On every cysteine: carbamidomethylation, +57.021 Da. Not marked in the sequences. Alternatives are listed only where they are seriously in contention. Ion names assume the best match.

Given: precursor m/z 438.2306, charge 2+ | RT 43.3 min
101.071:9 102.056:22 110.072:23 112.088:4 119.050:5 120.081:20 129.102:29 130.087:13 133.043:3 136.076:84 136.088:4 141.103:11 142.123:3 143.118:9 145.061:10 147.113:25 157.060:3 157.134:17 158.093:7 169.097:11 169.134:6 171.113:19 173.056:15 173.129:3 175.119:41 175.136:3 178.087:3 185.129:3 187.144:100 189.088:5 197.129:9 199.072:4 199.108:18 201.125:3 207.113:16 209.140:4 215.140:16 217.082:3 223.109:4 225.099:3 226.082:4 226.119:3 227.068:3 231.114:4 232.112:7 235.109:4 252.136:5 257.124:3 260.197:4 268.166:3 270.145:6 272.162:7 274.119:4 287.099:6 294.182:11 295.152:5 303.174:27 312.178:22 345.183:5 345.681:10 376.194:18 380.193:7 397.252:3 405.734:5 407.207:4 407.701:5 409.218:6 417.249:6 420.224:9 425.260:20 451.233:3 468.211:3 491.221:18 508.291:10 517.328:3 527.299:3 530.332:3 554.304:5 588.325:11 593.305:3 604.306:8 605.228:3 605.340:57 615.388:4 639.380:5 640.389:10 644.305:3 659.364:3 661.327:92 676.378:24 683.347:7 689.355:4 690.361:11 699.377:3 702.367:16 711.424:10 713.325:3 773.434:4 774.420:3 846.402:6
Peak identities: y1 +R = 175.119, y3 +SN = 376.194, y4 +D = 491.221, y5 +I = 604.306, y6 +G = 661.327, y7 +L = 774.420, b2 +TL = 215.140, b3 +G = 272.162, y1-NH3 = 158.093, y6-NH3 = 644.305, b2-H2O = 197.129, a2 = 187.144, imm. R-NH3 = 112.088
Call: TLGIDSNR
Reliability: 99%
Lower-ranked matches: nothing close
PTMs: none
Chemical formula: C35H62N12O14
Explained intensity: 28%
Backbone bonds with an ion: 6 of 7
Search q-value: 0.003
Precursor neutral mass: 874.447 Da
Order not shown by the fragments: S6-N7

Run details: Proteolytic enzyme: trypsin. The experiment used HCD for fragmentation.